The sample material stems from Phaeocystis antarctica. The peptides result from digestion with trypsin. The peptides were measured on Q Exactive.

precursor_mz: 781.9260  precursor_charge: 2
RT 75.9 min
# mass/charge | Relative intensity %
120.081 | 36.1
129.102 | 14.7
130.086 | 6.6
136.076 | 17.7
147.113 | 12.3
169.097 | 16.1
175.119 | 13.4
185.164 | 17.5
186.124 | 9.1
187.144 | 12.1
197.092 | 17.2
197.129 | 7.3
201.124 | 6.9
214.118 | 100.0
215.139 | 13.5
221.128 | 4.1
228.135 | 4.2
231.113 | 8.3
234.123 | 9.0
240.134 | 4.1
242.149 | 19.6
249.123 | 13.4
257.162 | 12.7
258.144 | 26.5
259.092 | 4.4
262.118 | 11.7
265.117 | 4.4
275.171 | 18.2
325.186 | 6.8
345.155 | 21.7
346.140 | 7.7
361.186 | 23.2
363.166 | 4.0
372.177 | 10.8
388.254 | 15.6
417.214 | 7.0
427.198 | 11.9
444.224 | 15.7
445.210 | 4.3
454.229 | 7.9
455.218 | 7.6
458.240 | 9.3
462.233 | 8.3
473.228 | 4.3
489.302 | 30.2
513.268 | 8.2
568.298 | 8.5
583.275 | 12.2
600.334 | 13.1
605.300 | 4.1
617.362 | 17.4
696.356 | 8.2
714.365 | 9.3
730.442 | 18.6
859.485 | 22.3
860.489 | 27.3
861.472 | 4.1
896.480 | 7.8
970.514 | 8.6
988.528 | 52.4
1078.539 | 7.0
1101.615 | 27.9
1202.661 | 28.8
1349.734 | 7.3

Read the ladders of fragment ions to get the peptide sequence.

The precursor's neutral mass is 1561.837 Da, given m/z 781.9260 and charge 2+.

In the y series, reading runs from the C-terminus and begins at water plus a proton (19.018):
y1 147.113: +128.095 = K
y2 275.171: +128.058 = Q
y3 388.254: +113.083 = L/I
y4 489.302: +101.048 = T
y5 617.362: +128.060 = Q
y6 730.442: +113.080 = L/I
y7 859.485: +129.043 = E
y8 988.528: +129.043 = E
y9 1101.615: +113.087 = L/I
y10 1202.661: +101.046 = T
y11 1349.734: +147.073 = F
Gap from the last y ion to MH+: 213.11 = a gap that may be G + R, or N + V (this step gives no order)

b series, read from the N-terminus, starting from a proton (1.007):
b2 214.118: +213.111 = a gap that may be G + R, or N + V (this step gives no order)
b3 361.186: +147.068 = F
b4 462.233: +101.047 = T

What the steps support is [213.111]FTLEELQTLQK; they leave the rest open. Read L as L or I.

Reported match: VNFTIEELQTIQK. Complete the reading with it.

213.111 Da is VN, whose residues add up to 213.111.
The peptide's calculated mass is 1561.835 Da.

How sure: almost certain
Peak labels: 147.113 y1 | 275.171 y2 | 388.254 y3 | 489.302 y4 | 617.362 y5 | 730.442 y6 | 859.485 y7 | 988.528 y8 | 1101.615 y9 | 1202.661 y10 | 1349.734 y11 | 214.118 b2 | 361.186 b3 | 462.233 b4 | 129.102 y1-H2O | 130.086 y1-NH3 | 257.162 y2-H2O | 258.144 y2-NH3 | 600.334 y5-NH3 | 970.514 y8-H2O | 197.092 b2-NH3 | 444.224 b4-H2O | 445.210 b4-NH3 | 186.124 a2 | 187.144 int. TI-CO | 197.129 int. TI-H2O | 215.139 int. TI | 221.128 int. FT-CO | 231.113 int. FT-H2O | 234.123 int. NF-CO | 242.149 int. LQ | 249.123 int. FT | 259.092 int. EE | 262.118 int. NF | 345.155 int. NFT-H2O | 363.166 int. NFT | 372.177 int. IEE | 120.081 F immonium